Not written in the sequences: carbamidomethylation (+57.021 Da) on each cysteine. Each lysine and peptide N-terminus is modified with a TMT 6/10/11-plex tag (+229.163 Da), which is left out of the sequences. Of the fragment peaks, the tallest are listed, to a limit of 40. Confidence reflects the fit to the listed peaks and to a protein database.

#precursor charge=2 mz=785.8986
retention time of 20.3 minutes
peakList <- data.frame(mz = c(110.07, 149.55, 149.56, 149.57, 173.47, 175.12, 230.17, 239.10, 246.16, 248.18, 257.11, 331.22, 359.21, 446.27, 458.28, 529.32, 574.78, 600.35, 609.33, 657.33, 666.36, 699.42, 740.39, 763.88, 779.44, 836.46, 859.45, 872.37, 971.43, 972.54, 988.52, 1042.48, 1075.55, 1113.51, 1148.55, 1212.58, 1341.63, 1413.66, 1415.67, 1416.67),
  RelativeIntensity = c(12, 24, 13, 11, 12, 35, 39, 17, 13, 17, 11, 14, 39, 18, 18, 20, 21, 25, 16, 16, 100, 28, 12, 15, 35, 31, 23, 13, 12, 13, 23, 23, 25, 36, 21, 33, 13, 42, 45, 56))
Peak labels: 175.12 (y1+) | 872.37 (y6+) | 971.43 (y7+) | 1042.48 (y8+) | 1113.51 (y9+) | 1212.58 (y10+) | 359.21 (b1+) | 458.28 (b2+) | 529.32 (b3+) | 600.35 (b4+) | 699.42 (b5+) | 859.45 (b6+) | 972.54 (b7+) | 331.22 (a1+) | 230.17 (intact tag)
Top hit: EVAAVCLCTYR - 99%
Molecular formula: C64[13C]4H112N17[15N]O20S2
Error: -1.3 ppm
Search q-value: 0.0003
Precursor neutral mass: 1569.783 Da
Order not shown by the fragments: C8-Y10

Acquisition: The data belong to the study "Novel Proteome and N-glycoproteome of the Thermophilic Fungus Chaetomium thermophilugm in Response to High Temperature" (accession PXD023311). The sample material stems from Thermochaetoides thermophila. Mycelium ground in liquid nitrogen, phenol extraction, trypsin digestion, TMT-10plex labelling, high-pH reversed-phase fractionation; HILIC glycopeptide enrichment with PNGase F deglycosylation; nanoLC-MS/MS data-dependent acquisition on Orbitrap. Sample conditions: strain: CGMCC 3.17990; material: mycelium; medium: CCM medium; time: 3 days growth; temperature: 30, 50 and 55 °C mixed in one TMT set; fraction: 8. enzyme=trypsin. Peptides were fragmented with HCD and the spectra were recorded on Q Exactive Plus.